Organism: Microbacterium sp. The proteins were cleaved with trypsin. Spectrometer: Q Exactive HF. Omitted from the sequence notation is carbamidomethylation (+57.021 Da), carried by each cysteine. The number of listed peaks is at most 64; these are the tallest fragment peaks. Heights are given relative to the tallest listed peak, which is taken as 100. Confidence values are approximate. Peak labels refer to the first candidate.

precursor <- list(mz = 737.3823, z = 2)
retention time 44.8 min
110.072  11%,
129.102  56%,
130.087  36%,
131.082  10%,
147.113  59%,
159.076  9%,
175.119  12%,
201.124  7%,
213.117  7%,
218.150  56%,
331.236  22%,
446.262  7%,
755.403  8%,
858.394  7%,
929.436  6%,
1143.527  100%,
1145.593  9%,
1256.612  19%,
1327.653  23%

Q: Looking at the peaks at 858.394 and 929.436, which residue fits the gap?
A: The distance between the peaks is 71.042, which fits the residue mass of alanine (A), 71.037.

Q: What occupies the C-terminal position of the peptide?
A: Lysine, symbol K.

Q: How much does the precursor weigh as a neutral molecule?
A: Neutral mass = 2 × (m/z − 1.00728) = 1472.750 Da.

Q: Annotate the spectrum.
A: b11 (1143.527), y1 (147.113), y2 (218.150), y1-H2O (129.102), y1-NH3 (130.087), b13 (1327.653), y3 (331.236), b12 (1256.612), a2 (131.082), b2 (159.076), b8 (858.394), y2-NH3 (201.124), y4 (446.262), b9 (929.436)

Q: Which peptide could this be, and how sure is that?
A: SADDLRAEAVDIAK (secure, 99%)

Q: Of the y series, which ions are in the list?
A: y1, y2, y3 and y4.

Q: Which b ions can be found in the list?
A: b2, b8, b9, b11, b12 and b13.

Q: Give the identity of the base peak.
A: The signal at m/z 1143.527 corresponds to b11, namely the first 11 residues (SADDLRAEAVD), charge 1+.